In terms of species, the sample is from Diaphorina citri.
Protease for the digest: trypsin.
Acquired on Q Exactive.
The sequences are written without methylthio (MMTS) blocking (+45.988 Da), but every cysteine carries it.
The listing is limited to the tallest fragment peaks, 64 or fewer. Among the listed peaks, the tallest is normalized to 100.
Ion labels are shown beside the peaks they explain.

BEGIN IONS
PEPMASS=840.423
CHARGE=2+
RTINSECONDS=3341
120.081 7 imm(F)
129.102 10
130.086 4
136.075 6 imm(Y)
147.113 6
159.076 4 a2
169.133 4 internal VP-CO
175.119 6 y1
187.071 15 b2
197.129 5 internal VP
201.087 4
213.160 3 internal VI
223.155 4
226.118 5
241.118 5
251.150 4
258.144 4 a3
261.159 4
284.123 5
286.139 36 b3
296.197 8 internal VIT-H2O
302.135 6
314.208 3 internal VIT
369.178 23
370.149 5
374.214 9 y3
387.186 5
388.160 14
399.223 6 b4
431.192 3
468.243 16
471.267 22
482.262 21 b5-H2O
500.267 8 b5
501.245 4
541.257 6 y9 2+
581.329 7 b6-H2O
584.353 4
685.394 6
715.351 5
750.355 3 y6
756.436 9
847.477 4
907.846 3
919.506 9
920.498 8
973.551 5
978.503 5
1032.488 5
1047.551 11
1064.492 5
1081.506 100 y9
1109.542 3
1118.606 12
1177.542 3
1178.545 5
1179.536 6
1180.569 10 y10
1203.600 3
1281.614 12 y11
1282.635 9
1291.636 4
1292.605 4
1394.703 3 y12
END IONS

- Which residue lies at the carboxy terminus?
  R, that is, arginine.

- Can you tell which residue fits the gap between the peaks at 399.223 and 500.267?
  A gap of 101.044 fits threonine (T), residue mass 101.048.

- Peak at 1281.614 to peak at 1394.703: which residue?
  Taking the difference yields 113.089, in agreement with leucine or isoleucine (L/I), residue mass 113.084.

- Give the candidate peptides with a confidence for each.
  1. DAVITVPAYFNDAQR (99%)
Another precursor seems to contribute: AETFLAQYATIPGAAR [z=2] - b2 201.087, b3 302.135, y5 471.267, y6 584.353, y7 685.394, y8 756.436, y10 1047.551